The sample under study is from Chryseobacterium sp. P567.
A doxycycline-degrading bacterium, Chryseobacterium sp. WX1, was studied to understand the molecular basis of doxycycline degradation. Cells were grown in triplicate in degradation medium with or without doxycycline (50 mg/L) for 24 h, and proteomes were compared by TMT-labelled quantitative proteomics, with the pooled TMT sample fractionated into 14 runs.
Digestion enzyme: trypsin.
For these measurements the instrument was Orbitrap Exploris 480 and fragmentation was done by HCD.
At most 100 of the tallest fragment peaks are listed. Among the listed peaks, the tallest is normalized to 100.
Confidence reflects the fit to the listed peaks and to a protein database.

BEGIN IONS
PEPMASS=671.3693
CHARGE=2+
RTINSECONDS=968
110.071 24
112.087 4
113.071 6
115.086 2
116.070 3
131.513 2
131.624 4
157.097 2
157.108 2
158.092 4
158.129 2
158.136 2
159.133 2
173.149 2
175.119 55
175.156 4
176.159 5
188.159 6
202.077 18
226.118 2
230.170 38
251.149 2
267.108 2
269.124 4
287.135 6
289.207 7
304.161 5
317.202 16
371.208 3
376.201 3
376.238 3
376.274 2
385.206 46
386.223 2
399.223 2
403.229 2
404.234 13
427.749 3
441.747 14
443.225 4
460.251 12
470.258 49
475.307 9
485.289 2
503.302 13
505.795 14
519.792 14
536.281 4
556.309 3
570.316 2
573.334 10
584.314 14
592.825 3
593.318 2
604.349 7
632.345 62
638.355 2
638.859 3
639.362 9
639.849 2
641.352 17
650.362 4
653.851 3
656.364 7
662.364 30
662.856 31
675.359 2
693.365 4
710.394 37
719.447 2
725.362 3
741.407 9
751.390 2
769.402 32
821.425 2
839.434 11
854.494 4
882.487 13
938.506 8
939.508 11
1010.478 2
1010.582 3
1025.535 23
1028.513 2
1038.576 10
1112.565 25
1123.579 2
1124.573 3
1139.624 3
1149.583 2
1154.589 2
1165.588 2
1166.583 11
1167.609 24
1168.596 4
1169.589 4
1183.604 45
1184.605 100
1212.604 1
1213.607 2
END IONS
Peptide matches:
1. (+229.16)-SSVEHLGVER: almost certain
PTMs: a TMT 6/10/11-plex tag on the N-terminus
Error: -0.8 ppm
Intensity explained: 66%
Backbone bonds with an ion: 9 of 9
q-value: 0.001
Measured neutral mass: 1340.724 Da
Order not shown by the fragments: none
Fragment matches:
- imm H, 110.071
- imm R-NH3, 112.087
- GV internal, 157.097
- y1-H2O, 157.108
- y1-NH3, 158.092
- y1, 175.119
- whole tag, 230.170
- HL internal, 251.149
- EH internal, 267.108
- y2-NH3, 287.135
- a1, 289.207
- y2, 304.161
- b1, 317.202
- b5-H2O 2+, 376.201
- a2, 376.238
- b5 2+, 385.206
- b2-H2O, 386.223
- LGVE internal, 399.223
- y3, 403.229
- b2, 404.234
- b6 2+, 441.747
- y4-NH3, 443.225
- y4, 460.251
- b7 2+, 470.258
- a3, 475.307
- b3-H2O, 485.289
- b3, 503.302
- b8 2+, 519.792
- y5-NH3, 556.309
- y5, 573.334
- b9 2+, 584.314
- a4, 604.349
- b4, 632.345
- prec-H2O 2+, 662.364
- prec-NH3 2+, 662.856
- y6-NH3, 693.365
- y6, 710.394
- a5, 741.407
- b5-H2O, 751.390
- b5, 769.402
- y7-H2O, 821.425
- y7, 839.434
- a6, 854.494
- b6, 882.487
- y8, 938.506
- b7, 939.508
- a8, 1010.582
- y9, 1025.535
- b8, 1038.576
- a9, 1139.624
- b9, 1167.609